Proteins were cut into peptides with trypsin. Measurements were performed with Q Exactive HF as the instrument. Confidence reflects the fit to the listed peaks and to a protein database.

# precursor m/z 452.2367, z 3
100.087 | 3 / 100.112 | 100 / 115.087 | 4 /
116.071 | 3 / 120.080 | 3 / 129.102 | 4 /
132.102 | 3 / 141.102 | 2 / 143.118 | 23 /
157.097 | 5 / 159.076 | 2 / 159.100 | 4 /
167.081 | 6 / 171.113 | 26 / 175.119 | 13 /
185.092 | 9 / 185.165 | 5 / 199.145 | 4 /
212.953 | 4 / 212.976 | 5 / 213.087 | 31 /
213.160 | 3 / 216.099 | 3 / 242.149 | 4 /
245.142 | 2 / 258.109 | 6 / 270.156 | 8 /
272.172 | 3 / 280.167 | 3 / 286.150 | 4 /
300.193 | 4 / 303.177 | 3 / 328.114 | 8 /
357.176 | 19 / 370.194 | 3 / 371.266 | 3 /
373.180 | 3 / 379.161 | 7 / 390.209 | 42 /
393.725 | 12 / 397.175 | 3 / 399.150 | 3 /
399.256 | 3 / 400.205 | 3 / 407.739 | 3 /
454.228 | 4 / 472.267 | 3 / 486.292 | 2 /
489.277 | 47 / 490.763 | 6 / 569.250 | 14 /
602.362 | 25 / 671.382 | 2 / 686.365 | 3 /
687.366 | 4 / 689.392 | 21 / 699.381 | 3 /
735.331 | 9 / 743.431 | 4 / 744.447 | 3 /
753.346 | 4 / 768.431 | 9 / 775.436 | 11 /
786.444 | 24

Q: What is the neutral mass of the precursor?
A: Take the m/z, subtract 1.00728, multiply what remains by 3, and you get 1353.688 Da.

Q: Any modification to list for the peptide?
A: Nope.

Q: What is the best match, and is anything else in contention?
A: VAADPDPSLVSQR
Probability correct: 99%

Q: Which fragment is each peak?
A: 175.119 is y1 +R, 303.177 is y2 +Q, 390.209 is y3 +S, 489.277 is y4 +V, 245.142 is y4^2, 602.362 is y5 +L, 689.392 is y6 +S, 786.444 is y7 +P, 393.725 is y7^2, 171.113 is b2 +VA, 242.149 is b3 +A, 357.176 is b4 +D, 454.228 is b5 +P, 569.250 is b6 +D, 753.346 is b8 +PS, 286.150 is y2-NH3, 373.180 is y3-NH3, 671.382 is y6-H2O, 768.431 is y7-H2O, 490.763 is y9-H2O^2, 735.331 is b8-H2O, 143.118 is a2, 157.097 is internal-PS-CO, 167.081 is internal-PS-H2O, 185.092 is internal-PS, 185.165 is internal-LV-CO, 213.087 is internal-DP, 213.160 is internal-LV, 216.099 is internal-SQ, 258.109 is internal-AAD, 300.193 is internal-SLV, 328.114 is internal-DPD, 399.150 is internal-ADPD

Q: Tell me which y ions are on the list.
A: y1, y2, y3, y4, y5, y6 and y7.